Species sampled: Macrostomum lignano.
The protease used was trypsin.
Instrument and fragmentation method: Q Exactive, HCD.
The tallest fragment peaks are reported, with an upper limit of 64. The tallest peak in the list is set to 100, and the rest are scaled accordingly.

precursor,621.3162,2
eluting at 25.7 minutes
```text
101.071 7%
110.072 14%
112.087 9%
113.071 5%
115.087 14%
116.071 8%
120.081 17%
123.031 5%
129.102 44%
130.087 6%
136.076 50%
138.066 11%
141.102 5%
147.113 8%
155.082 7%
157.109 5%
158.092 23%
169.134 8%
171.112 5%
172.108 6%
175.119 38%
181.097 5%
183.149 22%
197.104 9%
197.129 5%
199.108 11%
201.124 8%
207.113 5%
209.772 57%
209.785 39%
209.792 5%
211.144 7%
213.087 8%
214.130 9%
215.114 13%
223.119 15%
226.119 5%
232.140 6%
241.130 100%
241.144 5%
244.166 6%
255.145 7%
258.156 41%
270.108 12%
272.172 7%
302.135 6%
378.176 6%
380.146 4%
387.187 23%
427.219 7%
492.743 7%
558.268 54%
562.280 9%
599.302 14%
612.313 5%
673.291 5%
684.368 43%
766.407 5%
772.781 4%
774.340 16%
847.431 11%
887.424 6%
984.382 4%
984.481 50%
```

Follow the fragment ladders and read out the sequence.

With m/z 621.3162 and charge 2+, the precursor has a neutral mass of 1240.618 Da.

y fragments, read from the C-terminus, starting with one water and one proton (19.018):
y1 175.119: +156.101 = R
y2 232.140: +57.021 = G
y4 558.268: +326.128 = perhaps Y + Y
y5 673.291: +115.023 = D
y6 774.340: +101.049 = T
y7 887.424: +113.084 = L/I
y8 984.481: +97.057 = P
Gap from the last y ion to MH+: 257.14 = maybe E + K, or R + T; order not shown

Beginning at a proton (1.007), read the b ions from the N-terminus:
b2 258.156: +257.149 = maybe E + K, or R + T; order not shown
b? 684.368: +426.212 = an unassigned stretch
b? 847.431: +163.063 = Y
From the end of the b ladder to the whole peptide (MH+, less water): 376.18 = an unassigned stretch

Joining the ladders at b 847.431 and y 232.140: 163.06 = Y

Partial sequence: [257.149 Da]PLTDYYGR. Leu and Ile weigh the same, so both are written L.

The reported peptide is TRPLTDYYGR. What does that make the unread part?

The gap of 257.149 is TR, calculated 257.149.
Peptide mass: 1240.620 Da (calculated).

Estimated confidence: 99%
Marked peaks:
Imm-R-NH3 112.087
Imm-Y 136.076
y1-H2O 157.109
y1-NH3 158.092
y1 175.119
int. PL-CO 183.149
int. PL 211.144
y2-H2O 214.130
y2-NH3 215.114
y2 232.140
b2-NH3 241.130
b2 258.156
y3-NH3 378.176
int. TDY 380.146
int. PLTD 427.219
y8(2+) 492.743
y4 558.268
y9-NH3(2+) 562.280
precursor-H2O(2+) 612.313
y5 673.291
b6 684.368
y6 774.340
b7 847.431
y7 887.424
y8 984.481